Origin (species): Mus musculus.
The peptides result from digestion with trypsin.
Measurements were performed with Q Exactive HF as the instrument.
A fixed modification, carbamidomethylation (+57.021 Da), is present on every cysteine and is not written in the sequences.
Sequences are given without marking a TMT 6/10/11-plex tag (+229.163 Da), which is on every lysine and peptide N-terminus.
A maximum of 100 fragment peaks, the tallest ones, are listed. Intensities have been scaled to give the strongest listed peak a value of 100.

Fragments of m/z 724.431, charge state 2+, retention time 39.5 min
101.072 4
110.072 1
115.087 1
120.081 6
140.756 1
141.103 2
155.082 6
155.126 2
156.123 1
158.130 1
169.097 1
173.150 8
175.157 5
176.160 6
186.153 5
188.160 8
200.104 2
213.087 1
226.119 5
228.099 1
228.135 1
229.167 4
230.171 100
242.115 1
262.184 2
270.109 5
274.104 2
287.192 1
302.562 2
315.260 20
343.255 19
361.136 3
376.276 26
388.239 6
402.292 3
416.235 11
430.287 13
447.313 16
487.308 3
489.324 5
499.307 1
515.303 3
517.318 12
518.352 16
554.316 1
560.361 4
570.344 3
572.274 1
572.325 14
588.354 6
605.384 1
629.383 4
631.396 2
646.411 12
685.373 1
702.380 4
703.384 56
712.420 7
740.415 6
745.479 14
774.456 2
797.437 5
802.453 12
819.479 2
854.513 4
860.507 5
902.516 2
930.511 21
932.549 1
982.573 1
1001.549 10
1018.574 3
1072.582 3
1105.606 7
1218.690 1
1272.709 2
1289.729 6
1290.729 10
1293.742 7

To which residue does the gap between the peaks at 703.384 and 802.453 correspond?
gap=99.069; residue=valine (V); residue mass=99.068

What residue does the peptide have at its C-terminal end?
The residue is lysine (K).

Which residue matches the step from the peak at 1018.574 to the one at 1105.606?
A residue mass of 87.032, that of serine (S), matches the observed gap of 87.032.

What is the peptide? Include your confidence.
{"LSSADVQAAK": "99%"}

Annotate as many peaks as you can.
101.07 Q immonium; 200.10 int. QA; 228.14 int. VQ; 230.17 tag ion; 274.10 int. SAD; 315.26 a1; 343.26 b1; 361.14 int. SSAD; 376.28 y1; 402.29 a2; 430.29 b2; 447.31 y2; 489.32 a3; 499.31 b3-H2O; 517.32 b3; 518.35 y3; 560.36 a4; 570.34 b4-H2O; 588.35 b4; 629.38 y4-NH3; 646.41 y4; 685.37 b5-H2O; 703.38 b5; 745.48 y5; 774.46 a6; 802.45 b6; 860.51 y6; 902.52 a7; 930.51 b7; 1001.55 b8; 1018.57 y8; 1072.58 b9; 1105.61 y9

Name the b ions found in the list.
b1, b2, b3, b4, b5, b6, b7, b8 and b9.

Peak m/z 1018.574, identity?
The peak at m/z 1018.574 comes from y8, that is, the last 8 residues (SADVQAAK), charge 1+.